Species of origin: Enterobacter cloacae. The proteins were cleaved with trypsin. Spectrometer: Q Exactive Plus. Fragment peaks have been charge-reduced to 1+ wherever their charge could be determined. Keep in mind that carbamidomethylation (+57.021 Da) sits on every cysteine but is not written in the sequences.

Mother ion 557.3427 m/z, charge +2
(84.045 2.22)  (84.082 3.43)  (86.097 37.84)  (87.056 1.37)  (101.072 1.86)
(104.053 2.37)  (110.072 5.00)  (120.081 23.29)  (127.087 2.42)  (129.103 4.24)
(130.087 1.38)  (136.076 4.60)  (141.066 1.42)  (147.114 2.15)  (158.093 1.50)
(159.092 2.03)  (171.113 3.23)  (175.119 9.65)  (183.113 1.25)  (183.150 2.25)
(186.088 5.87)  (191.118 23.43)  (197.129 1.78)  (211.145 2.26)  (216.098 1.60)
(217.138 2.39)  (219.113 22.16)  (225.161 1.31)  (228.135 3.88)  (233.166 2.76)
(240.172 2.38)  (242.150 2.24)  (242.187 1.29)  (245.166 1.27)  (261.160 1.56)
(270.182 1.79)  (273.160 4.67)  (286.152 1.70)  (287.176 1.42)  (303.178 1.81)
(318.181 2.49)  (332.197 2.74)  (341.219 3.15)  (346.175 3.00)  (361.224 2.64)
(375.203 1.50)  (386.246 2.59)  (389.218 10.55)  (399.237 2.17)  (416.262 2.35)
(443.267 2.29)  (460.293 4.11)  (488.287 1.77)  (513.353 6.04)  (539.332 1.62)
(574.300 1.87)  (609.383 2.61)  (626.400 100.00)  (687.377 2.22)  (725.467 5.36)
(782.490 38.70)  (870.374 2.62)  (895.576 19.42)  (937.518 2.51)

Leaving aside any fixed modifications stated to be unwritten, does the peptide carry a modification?
Negative.

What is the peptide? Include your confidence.
* AFLGVPIIQR (0.99)

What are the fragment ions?
626.400 → y5
782.490 → y7
86.097 → imm L/I
191.118 → a2
120.081 → imm F
219.113 → b2
895.576 → y8
389.218 → b4
175.119 → y1
725.467 → y6
460.293 → a5
171.113 → int(LG)
233.166 → int(FL-CO)
332.197 → b3
361.224 → a4
318.181 → int(FLG)
416.262 → y3
211.145 → int(PI)
183.150 → int(PI-CO)
242.150 → int(IQ)
84.045 → imm Q-NH3
399.237 → y3-NH3
101.072 → imm Q
303.178 → y2
270.182 → int(LGV)
197.129 → int(VP)
488.287 → b5
286.152 → y2-NH3
261.160 → int(FL)
158.093 → y1-NH3

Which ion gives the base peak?
The ion observed at m/z 626.400 is y5. It represents the last 5 residues (PIIQR), charge 1+.